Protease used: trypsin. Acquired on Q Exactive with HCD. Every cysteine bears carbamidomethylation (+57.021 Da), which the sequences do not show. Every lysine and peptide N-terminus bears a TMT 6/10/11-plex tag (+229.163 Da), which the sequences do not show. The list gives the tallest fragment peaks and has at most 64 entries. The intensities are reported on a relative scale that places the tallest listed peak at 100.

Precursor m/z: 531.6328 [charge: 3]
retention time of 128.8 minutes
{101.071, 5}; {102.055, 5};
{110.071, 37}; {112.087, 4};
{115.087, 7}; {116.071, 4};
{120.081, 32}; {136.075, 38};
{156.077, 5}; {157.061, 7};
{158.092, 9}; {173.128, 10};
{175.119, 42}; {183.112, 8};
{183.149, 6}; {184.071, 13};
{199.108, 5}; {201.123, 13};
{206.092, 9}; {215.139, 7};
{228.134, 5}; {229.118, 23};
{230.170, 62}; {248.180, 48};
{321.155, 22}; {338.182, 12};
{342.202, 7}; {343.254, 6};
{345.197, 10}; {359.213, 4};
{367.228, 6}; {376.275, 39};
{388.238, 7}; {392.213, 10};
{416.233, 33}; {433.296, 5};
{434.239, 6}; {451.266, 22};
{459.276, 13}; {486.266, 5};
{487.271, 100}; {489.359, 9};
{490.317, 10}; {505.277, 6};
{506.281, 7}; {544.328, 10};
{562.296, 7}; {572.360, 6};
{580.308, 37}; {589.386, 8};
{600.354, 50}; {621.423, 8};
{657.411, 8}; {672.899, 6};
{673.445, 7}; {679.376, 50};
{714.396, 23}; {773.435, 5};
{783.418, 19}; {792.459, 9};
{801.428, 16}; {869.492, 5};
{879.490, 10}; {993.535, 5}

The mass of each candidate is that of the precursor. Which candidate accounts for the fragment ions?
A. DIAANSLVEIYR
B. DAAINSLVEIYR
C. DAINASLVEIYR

B, which is DAAINSLVEIYR. b and y ions with a match: 12 for A, 14 for B and 11 for C.

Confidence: 0.99
Labelled peaks: 102.06 (Imm-E), 112.09 (Imm-R-NH3), 136.08 (Imm-Y), 158.09 (y1-NH3), 173.13 (int SL-CO), 175.12 (y1), 183.11 (int SL-H2O), 201.12 (int SL), 228.13 (int IN), 229.12 (int VE), 230.17 (tag ion), 321.16 (y2-NH3), 338.18 (y2), 342.20 (int LVE), 345.20 (b1), 388.24 (a2), 416.23 (b2), 434.24 (y3-NH3), 451.27 (y3), 459.28 (a3), 487.27 (b3), 562.30 (y4-H2O), 572.36 (a4), 580.31 (y4), 600.35 (b4), 679.38 (y5), 714.40 (b5), 773.44 (a6), 783.42 (b6-H2O), 792.46 (y6), 801.43 (b6), 879.49 (y7), 993.54 (y8)